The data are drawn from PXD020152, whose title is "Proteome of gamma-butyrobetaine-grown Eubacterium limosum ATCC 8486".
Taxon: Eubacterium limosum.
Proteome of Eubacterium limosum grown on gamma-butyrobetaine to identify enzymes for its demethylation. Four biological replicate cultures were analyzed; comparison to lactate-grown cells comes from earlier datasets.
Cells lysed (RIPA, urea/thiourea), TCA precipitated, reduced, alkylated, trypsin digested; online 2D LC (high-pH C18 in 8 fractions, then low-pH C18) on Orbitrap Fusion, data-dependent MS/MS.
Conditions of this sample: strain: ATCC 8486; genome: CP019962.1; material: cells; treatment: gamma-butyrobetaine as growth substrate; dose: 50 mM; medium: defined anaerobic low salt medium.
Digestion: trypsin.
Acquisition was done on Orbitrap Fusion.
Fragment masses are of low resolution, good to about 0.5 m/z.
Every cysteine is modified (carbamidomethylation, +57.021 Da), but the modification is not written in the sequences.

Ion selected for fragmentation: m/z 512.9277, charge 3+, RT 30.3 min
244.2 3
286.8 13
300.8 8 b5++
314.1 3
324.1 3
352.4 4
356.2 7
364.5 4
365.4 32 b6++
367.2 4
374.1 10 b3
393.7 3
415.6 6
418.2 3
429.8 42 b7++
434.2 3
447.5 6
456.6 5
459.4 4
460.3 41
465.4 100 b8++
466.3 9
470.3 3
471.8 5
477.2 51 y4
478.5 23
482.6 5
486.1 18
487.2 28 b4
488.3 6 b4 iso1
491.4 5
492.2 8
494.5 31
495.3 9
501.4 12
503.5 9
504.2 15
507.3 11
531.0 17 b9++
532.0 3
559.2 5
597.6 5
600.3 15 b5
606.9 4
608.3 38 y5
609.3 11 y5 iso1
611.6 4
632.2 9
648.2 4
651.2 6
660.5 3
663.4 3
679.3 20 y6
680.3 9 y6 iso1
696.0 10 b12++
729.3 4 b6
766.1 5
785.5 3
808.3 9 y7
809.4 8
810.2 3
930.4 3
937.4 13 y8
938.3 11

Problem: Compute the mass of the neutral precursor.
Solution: Mass (neutral) 1535.761 Da, computed as (m/z − 1.00728) × 3.

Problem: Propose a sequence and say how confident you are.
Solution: HVHLLEEAMGCLK
Conf.: 99%